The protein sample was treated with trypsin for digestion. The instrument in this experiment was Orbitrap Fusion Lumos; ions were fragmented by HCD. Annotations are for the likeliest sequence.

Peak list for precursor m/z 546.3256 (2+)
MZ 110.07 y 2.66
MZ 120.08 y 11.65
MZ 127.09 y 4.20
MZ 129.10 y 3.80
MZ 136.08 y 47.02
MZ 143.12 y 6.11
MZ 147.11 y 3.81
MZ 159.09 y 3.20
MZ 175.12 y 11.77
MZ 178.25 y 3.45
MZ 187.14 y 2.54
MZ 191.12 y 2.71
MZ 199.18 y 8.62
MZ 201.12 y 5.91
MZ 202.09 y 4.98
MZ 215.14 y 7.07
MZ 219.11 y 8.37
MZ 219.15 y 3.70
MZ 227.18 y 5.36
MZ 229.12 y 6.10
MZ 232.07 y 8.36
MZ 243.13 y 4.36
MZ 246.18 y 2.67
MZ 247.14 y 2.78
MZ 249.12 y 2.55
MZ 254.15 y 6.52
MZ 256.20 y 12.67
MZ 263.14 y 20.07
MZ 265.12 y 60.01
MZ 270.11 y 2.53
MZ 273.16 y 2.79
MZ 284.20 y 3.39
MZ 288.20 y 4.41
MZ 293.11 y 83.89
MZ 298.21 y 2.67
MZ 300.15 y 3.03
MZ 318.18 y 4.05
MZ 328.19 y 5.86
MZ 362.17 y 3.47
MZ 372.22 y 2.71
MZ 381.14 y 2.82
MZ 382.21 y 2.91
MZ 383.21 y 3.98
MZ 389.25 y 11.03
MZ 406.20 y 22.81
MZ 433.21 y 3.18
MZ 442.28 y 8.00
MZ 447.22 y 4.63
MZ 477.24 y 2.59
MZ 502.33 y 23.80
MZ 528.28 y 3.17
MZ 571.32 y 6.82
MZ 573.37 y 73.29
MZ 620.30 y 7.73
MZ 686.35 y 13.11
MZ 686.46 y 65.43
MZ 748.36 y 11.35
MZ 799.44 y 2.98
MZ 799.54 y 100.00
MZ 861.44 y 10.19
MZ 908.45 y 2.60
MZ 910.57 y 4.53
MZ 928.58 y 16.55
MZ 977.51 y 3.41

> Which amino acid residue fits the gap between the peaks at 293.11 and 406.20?
Peak-to-peak difference 113.09; matches leucine or isoleucine (L/I), residue mass 113.08.

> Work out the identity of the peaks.
175.12 y1 +R, 288.20 y2 +I, 389.25 y3 +T, 502.33 y4 +L, 573.37 y5 +A, 686.46 y6 +L, 799.54 y7 +L, 928.58 y8 +E, 293.11 b2 +YE, 406.20 b3 +L, 372.22 y3-NH3, 910.57 y8-H2O, 265.12 a2, 187.14 int(LT-CO), 199.18 int(LL-CO), 215.14 int(LT), 227.18 int(LL), 243.13 int(EL), 298.21 int(LLA), 136.08 imm. Y

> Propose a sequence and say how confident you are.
{"YELLALTIR": "99%"}

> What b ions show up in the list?
b2 and b3.